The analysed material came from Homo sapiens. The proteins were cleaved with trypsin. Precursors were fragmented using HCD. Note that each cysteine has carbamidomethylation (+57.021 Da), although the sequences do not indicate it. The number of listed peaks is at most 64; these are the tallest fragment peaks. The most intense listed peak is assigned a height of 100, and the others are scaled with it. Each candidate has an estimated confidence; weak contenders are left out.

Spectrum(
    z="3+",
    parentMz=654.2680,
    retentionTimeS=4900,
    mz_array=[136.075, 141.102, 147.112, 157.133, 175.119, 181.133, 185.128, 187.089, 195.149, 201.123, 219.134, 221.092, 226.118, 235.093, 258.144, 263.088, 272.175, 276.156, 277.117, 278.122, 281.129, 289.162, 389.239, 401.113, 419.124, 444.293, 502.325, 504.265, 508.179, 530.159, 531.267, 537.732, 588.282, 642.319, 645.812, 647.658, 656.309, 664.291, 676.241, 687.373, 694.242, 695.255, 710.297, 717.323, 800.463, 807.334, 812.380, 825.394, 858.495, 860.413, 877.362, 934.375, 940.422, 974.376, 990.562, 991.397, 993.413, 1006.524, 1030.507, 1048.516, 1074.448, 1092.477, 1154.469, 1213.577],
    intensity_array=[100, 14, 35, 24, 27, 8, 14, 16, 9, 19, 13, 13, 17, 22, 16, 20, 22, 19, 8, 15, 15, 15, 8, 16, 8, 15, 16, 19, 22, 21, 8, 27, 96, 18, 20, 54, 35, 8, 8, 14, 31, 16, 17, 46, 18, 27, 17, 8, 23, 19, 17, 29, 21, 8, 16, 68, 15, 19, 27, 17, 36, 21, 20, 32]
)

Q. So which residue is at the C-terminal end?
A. R (arginine).

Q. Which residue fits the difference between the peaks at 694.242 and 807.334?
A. The observed gap, 113.092, agrees with the residue mass of leucine or isoleucine (L/I), 113.084.

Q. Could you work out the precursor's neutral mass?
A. A neutral mass of 1959.782 Da follows from (m/z − 1.00728) × 3.

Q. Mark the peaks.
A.
ion	m/z
y1 +R	175.119
y2 +N	289.162
y4 +NQ	531.267
y5 +G	588.282
y6 +E	717.323
y7 +C	877.362
y8 +G	934.375
y9 +G	991.397
y10 +Y	1154.469
b5	694.242
b6 +I	807.334
y9-NH3	974.376
b3-NH3	401.113
b4-NH3	530.159
b5-H2O	676.241
int. CEE	419.124
Y immonium	136.075

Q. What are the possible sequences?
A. QCEEFIYGGCEGNQNR [99%]

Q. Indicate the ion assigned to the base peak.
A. Peak m/z 136.075 -> Y immonium: the immonium ion of tyrosine.